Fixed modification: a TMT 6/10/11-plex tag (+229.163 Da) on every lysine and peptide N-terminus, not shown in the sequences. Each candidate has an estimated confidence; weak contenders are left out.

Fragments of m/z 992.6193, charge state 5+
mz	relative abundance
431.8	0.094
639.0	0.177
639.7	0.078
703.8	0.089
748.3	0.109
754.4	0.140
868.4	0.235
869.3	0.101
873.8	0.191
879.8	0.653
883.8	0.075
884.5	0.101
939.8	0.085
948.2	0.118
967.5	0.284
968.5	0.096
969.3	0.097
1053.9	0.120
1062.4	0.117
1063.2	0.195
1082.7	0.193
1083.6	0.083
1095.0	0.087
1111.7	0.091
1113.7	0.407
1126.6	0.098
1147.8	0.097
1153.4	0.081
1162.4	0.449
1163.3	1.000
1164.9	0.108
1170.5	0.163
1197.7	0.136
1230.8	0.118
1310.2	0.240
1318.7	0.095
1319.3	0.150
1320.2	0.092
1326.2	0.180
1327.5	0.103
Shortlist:
1) FDDFNVDDEEEDS[+79.9663]DDNIPSLSQNDEDDEEGGEGDKEK, probability 75%
2) FDDFNVDDEEEDSDDNIPS[+79.9663]LSQNDEDDEEGGEGDKEK, probability 5%
3) FDDFNVDDEEEDSDDNIPSLS[+79.9663]QNDEDDEEGGEGDKEK, probability 5%
The fragments leave the site open.
Source protein: Cytosolic Prostaglandin E synthase (cPges, Q9VH95); Residues: 144-180
Peak assignments (top candidate): 431.8 y3 2+, 639.7 y8 2+, 703.8 y9 2+, 883.8 y12 2+, 948.2 y13 2+, 1126.6 y16 2+, 1318.7 y20 2+, 879.8 y20 3+, 754.4 b4, 868.4 b5, 967.5 b6, 1082.7 b7, 1197.7 b8, 1162.4 b18-H3PO4 2+ or b17 2+, 869.3 b5 M+1, 968.5 b6 M+1, 1083.6 b7 M+1

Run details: The sample derives from Drosophila melanogaster. Experimental condition: material: mature oocytes and activated unfertilized eggs (mixed in TMT set); extract: global proteome (high-pH reversed-phase fractions combined); mixed conditions: control and calcineurin-perturbed germline, oocyte and activated egg. Digestion: trypsin. Data were collected on Orbitrap Fusion. Low-resolution MS/MS; allow 0.5 m/z on fragment masses.